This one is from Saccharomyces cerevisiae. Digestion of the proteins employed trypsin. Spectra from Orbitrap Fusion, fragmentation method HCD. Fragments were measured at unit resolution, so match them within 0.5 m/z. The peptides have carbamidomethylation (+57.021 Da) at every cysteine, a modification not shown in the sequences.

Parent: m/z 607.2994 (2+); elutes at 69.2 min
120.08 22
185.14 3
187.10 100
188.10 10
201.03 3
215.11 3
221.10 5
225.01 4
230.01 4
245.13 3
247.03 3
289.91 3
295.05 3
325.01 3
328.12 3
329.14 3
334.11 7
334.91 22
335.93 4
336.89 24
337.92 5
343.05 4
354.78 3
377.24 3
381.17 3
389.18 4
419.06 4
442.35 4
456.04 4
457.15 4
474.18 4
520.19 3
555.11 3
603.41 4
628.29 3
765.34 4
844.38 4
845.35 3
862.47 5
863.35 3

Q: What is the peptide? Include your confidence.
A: QTLMFSATFPA
Confidence in the match: 0.99
Alternative assignments: -

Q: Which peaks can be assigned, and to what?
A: 120.08: immonium F; 187.10: y(2); 230.01: b(2); 334.11: y(3); 343.05: b(3); 474.18: b(4)

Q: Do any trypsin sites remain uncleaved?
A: No, none.